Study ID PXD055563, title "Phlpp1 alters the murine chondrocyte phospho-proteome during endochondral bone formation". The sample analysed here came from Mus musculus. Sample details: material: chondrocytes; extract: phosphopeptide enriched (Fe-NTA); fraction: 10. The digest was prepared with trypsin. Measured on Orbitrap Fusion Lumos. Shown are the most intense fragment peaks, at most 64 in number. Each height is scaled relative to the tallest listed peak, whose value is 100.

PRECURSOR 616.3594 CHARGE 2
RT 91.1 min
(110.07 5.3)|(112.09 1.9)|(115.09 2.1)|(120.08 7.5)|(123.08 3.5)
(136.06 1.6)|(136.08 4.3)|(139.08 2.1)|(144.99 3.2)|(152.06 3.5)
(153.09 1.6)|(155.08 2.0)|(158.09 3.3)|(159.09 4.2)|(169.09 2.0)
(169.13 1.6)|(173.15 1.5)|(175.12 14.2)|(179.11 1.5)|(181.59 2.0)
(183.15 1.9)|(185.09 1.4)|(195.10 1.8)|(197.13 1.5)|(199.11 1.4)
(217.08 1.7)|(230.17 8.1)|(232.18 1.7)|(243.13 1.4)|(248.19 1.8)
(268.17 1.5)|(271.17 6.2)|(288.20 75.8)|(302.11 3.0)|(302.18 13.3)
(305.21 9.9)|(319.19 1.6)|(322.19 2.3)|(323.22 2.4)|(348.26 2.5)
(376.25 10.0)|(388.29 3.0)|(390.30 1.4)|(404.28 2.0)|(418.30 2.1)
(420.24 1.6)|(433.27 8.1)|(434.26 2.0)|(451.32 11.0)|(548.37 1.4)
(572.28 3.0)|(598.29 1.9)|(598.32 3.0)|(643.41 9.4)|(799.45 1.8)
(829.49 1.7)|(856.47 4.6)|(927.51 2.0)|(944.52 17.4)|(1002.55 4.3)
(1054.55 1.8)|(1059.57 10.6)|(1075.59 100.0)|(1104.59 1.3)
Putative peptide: [TMTpro]-AGPIWDLR, probability 99%
Modified residues: a TMTpro tag on the N-terminus
Calculated mass: 1230.7045 Da
Precursor error: -0.2 ppm
Explained intensity: 42%
Cleavages seen: 6 of 7
Neutral mass: 1230.704 Da
Order not fixed by the main ion series: P3-I4
Fragment ions:
* 112.09 = imm. R-NH3
* 158.09 = y1-NH3
* 159.09 = imm. W
* 175.12 = y1
* 268.17 = internal GPI
* 271.17 = y2-NH3
* 288.20 = y2
* 305.21 = tag ion
* 348.26 = a1
* 376.25 = b1
* 433.27 = b2
* 572.28 = y4-NH3
* 643.41 = b4
* 799.45 = y6
* 829.49 = b5
* 856.47 = y7
* 944.52 = b6